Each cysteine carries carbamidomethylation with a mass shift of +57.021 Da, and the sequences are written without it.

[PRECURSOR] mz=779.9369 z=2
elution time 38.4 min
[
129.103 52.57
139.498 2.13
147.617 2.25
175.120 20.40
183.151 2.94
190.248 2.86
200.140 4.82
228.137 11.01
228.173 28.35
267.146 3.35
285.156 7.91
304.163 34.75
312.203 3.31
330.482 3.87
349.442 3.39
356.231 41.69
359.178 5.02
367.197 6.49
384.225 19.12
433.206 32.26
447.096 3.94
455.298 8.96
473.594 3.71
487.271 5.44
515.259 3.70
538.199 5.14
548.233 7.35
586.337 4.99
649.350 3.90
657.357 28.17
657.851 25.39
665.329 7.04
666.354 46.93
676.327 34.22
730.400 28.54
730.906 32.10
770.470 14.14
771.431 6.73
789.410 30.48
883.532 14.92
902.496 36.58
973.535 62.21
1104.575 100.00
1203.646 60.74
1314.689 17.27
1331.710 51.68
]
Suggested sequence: VKQVMALLKDEER
Estimated probability: 99%
Calculated monoisotopic mass: 1557.8549 Da; Precursor mass error: +2.8 ppm; Bonds covered: 12 of 12; Protein: Epsin-3 (EPN3, Q9H201); Order not shown by the fragments: none
Matched peaks:
[
129.103 52.57 [unknown]
139.498 2.13 [unknown]
147.617 2.25 [unknown]
175.120 20.40 [y1]
183.151 2.94 [unknown]
190.248 2.86 [unknown]
200.140 4.82 [unknown]
228.137 11.01 [unknown]
228.173 28.35 [b2]
267.146 3.35 [unknown]
285.156 7.91 [unknown]
304.163 34.75 [y2]
312.203 3.31 [unknown]
330.482 3.87 [unknown]
349.442 3.39 [unknown]
356.231 41.69 [b3]
359.178 5.02 [QVM internal]
367.197 6.49 [unknown]
384.225 19.12 [unknown]
433.206 32.26 [y3]
447.096 3.94 [unknown]
455.298 8.96 [b4]
473.594 3.71 [unknown]
487.271 5.44 [y8++]
515.259 3.70 [unknown]
538.199 5.14 [unknown]
548.233 7.35 [y4]
586.337 4.99 [b5]
649.350 3.90 [unknown]
657.357 28.17 [y11-H2O++]
657.851 25.39 [unknown]
665.329 7.04 [unknown]
666.354 46.93 [y11++]
676.327 34.22 [y5]
730.400 28.54 [y12++]
730.906 32.10 [y12++ 13C]
770.470 14.14 [b7]
771.431 6.73 [precursor-NH3++]
789.410 30.48 [y6]
883.532 14.92 [unknown]
902.496 36.58 [y7]
973.535 62.21 [y8]
1104.575 100.00 [y9]
1203.646 60.74 [y10]
1314.689 17.27 [y11-NH3]
1331.710 51.68 [y11]
]

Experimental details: The biological source of the sample is Homo sapiens. The peptides result from digestion with trypsin. Dissociation method: HCD.